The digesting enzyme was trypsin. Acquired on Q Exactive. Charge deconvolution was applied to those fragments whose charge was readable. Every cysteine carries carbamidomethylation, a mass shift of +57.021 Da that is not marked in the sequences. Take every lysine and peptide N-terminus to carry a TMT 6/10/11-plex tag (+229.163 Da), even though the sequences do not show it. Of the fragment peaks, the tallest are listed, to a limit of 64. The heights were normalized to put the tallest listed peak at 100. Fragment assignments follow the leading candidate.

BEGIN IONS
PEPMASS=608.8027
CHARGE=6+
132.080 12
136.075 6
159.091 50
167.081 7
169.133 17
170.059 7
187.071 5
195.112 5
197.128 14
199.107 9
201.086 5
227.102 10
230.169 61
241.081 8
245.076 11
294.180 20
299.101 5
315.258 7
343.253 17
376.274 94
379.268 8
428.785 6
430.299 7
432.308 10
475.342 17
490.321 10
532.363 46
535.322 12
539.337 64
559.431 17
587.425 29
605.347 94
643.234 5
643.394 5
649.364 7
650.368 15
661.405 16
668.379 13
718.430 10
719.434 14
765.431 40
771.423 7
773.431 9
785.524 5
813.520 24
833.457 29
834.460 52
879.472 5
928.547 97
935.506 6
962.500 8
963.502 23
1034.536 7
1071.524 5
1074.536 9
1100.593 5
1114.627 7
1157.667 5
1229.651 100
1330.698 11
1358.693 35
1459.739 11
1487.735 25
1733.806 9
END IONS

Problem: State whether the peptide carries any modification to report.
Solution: No, none.

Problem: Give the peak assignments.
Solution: y1 +K = 376.274, y2 +Y = 539.337, y3 +E = 668.379, y4 +P = 765.431, y5 +N = 879.472, b1 +K = 587.425, b3 +PE = 813.520, b4 +D = 928.547, b5 +W = 1114.627, b6 +D = 1229.651, b7 +E = 1358.693, b8 +E = 1487.735, b10 +MD = 1733.806, y3-H2O = 650.368, a1 = 559.431, a3 = 785.524, a7 = 1330.698, a8 = 1459.739, int(PV-CO) = 169.133, int(GE) = 187.071, int(PP) = 195.112, int(PV) = 197.128, int(PE-CO) = 199.107, int(PE) = 227.102, int(ED) = 245.076, int(PPV) = 294.180, int(PPVIQ) = 535.322, int(PEDWD) = 643.234, int(PPVIQN) = 649.364, imm. Y = 136.075, imm. W = 159.091, whole tag = 230.169

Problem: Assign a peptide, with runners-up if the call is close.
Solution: KPEDWDEEMDGEWEPPVIQNPEYK (0.99)

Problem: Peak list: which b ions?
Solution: b1, b3, b4, b5, b6, b7, b8 and b10.